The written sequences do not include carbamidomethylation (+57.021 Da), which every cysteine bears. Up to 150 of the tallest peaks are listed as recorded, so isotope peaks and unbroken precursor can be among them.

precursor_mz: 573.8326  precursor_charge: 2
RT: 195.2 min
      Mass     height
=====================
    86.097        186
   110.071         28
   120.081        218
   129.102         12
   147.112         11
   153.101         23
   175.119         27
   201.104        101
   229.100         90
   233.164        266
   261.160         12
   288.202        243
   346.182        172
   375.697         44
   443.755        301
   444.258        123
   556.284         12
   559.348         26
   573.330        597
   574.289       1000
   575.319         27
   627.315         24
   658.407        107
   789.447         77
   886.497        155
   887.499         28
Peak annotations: {"147.11": "y1 +K", "559.35": "y5", "658.41": "y6 +V", "789.45": "y7 +M", "886.50": "y8 +P", "443.76": "y8^2+", "261.16": "b2 +FL", "129.10": "y1-H2O", "233.16": "a2", "201.10": "int. PM-CO", "229.10": "int. PM", "627.32": "int. PMVVEA", "86.10": "imm. L/I", "120.08": "imm. F", "444.26": "y8^2+ M+1", "887.50": "y8 M+1"}
Peptide matches:
  FLPMVVEALK [confident]
Modified residues: none
Intensity explained: 44%
Source protein: 4-guanidinobutyraldehyde dehydrogenase (kauB, Q88CA3)
Species: Pseudomonas putida

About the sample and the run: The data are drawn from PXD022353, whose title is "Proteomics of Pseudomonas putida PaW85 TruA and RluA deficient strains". The sample material stems from Pseudomonas putida KT2440. Sample conditions: strain: PaW85 (KT2440 isogenic); material: whole cells; genotype: truA deletion; medium: M9 glucose + casamino acids; time: mid-log phase. The protein sample was treated with trypsin for digestion. Run on LTQ Orbitrap XL.